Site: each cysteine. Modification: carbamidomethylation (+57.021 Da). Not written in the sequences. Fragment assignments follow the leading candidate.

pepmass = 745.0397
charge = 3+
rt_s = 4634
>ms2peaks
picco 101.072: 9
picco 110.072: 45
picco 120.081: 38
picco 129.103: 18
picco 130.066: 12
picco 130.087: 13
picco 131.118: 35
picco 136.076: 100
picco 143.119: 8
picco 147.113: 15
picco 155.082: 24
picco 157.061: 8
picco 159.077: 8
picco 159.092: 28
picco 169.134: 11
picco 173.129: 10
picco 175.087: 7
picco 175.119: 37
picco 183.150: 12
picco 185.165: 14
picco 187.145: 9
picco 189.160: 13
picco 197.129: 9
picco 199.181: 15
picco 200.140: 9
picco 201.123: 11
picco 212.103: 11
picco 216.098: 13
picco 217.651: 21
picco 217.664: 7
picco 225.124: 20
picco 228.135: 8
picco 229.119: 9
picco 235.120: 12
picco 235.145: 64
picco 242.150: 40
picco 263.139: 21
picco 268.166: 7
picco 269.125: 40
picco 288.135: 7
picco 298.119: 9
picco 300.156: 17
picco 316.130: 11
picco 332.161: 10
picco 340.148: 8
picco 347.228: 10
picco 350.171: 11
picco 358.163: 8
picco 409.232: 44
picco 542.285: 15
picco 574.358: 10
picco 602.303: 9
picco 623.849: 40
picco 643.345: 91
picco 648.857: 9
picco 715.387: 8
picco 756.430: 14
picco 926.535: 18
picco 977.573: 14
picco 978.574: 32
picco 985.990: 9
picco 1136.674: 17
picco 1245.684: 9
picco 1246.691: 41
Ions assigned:
* 175.119 = y1+
* 409.232 = y3+
* 643.345 = y5+
* 756.430 = y6+
* 926.535 = y8+
* 1136.674 = y10+
* 648.857 = y11++
* 985.990 = y17++
* 263.139 = b2+
* 350.171 = b3+
* 332.161 = b3-H2O+
* 235.145 = a2+
* 159.077 = int SA
* 216.098 = int SQ
* 235.120 = int PH
* 268.166 = int PLG
* 101.072 = imm Q
* 110.072 = imm H
* 136.076 = imm Y
* 159.092 = imm W
Best candidate: VYSASQWDCPLGLIPHPHR [0.99]
Modified residues: only the fixed ones
Calculated monoisotopic mass: 2232.0898 Da
Precursor mass error: +3.3 ppm
Matched intensity: 45%
Bond coverage: 9 of 18
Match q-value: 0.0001
Protein: DNA damage-binding protein 2 (DDB2, Q92466)
Residues: 314-332
Neutral mass: 2232.097 Da
Residues whose order the peaks leave open: V1-Y2, A4-D8, P10-L11, G12-L13, P15-H16, P17-H18

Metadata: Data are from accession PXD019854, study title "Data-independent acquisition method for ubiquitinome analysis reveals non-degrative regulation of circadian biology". Taxonomy: Homo sapiens. Sample details: strain: U2OS; material: cells; treatment: MG132 (proteasome inhibitor); dose: 10 µM; time: 4 h; medium: DMEM with 10% fetal bovine serum; extract: diGly (K-ε-GG) antibody enrichment; fraction: pool P1. The digestion used trypsin. Spectra from Q Exactive, fragmentation method HCD.